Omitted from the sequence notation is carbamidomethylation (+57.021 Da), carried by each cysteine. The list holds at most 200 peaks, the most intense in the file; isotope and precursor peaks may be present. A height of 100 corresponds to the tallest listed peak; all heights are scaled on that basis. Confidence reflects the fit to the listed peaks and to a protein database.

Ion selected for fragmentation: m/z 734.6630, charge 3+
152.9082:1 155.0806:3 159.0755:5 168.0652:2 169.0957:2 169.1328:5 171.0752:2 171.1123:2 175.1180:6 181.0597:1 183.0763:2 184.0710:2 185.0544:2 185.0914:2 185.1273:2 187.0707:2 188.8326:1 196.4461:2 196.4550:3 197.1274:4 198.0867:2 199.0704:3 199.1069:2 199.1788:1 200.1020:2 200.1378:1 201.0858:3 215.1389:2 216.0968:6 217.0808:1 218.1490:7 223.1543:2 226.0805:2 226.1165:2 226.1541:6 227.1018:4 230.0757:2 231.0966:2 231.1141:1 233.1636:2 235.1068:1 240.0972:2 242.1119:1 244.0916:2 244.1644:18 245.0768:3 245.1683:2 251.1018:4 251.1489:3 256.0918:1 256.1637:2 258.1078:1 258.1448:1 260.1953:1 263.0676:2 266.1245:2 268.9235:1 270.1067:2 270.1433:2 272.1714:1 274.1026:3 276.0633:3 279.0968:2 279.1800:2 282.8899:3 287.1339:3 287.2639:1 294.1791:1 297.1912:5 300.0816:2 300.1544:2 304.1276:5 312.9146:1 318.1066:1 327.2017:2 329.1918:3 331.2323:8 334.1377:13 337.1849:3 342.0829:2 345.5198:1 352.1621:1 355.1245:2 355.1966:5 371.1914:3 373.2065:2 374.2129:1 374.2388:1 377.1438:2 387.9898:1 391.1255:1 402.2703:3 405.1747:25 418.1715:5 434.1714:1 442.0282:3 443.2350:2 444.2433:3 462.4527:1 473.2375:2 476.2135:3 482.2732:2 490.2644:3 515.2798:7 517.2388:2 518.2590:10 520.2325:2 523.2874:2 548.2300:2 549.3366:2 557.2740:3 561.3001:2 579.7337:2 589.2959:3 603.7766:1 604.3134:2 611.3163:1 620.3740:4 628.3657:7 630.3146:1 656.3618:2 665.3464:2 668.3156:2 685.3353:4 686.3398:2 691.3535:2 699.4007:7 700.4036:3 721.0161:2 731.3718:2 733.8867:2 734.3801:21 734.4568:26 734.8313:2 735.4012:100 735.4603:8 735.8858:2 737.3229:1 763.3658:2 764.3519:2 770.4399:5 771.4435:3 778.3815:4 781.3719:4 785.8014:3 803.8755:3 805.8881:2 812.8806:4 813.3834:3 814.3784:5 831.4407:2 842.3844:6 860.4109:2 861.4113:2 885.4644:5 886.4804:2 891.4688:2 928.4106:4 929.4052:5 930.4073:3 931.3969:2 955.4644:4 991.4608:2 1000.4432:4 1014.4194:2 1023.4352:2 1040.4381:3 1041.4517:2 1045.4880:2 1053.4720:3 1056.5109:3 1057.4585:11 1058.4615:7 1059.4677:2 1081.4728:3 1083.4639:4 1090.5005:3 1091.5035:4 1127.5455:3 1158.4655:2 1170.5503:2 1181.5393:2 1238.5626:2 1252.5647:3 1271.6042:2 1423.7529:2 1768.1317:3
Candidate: SAECTEPVGTLGADEQNNGPR
P(correct): 0.90
Theoretical neutral mass: 2200.9655 Da | Precursor error: +0.8 ppm | Explained intensity: 11% | Bond coverage: 13 of 20 | Source protein: RNA polymerase II subunit A C-terminal domain phosphatase (CTDP1, A0A671TIJ7)
Assigned peaks:
- b2, 159.0755
- y1, 175.1180
- b3-H2O, 270.1067
- y2, 272.1714
- y3, 329.1918
- y4, 443.2350
- y10-H2O²⁺, 520.2325
- y5, 557.2740
- y6-NH3, 668.3156
- y6, 685.3353
- y6 13C, 686.3398
- y7, 814.3784
- y8, 929.4052
- y8 13C, 930.4073
- y9, 1000.4432
- b10-H2O, 1014.4194
- y10-NH3, 1040.4381
- y10, 1057.4585
- y10 13C, 1058.4615
- y10 13C2, 1059.4677
- y11, 1170.5503
- y12, 1271.6042

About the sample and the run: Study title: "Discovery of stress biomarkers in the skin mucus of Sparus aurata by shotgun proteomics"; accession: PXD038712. Taxonomy: Sparus aurata. Recorded for this sample: material: skin mucus; treatment: hypoxia. The peptides come from proteins digested with trypsin. Spectra were acquired on Q Exactive.